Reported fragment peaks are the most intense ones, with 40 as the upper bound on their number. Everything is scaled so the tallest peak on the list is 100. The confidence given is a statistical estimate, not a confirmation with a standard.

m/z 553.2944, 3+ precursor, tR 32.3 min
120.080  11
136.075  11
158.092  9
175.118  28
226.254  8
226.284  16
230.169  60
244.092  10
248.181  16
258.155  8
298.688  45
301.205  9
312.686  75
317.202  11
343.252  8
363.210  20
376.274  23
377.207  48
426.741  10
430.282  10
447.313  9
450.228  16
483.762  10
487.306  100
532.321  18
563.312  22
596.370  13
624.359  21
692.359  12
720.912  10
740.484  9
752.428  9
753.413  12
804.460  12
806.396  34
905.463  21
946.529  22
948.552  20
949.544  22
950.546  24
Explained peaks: 175.118 (y1 +R); 450.228 (y4 +TSS); 563.312 (y5 +L); 692.359 (y6 +E); 806.396 (y7 +N); 905.463 (y8 +V); 317.202 (b1 +(+229.16)-S); 430.282 (b2 +L); 487.306 (b3 +G); 624.359 (b4 +H); 312.686 (b4^2); 753.413 (b5 +E); 377.207 (b5^2); 426.741 (b6^2 +V); 483.762 (b7^2 +N); 158.092 (y1-NH3); 596.370 (a4); 244.092 (internal NE); 230.169 (cleaved tag)
Peptide call: (+229.16)-SLGHEVNELTSSR (confidence 99%)
PTMs: a TMT 6/10/11-plex tag on the N-terminus; Calculated monoisotopic mass: 1656.8634 Da; Precursor error: -1.2 ppm; Intensity explained: 61%; Protein's organism: Homo sapiens; Measured neutral mass: 1656.861 Da; Stretches of unproven order: T10-S12

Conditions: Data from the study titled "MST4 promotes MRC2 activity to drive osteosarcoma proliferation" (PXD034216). Sample origin: Homo sapiens. For digestion, trypsin was used. Mass spectrometer: Orbitrap Fusion. Fragmentation method: HCD.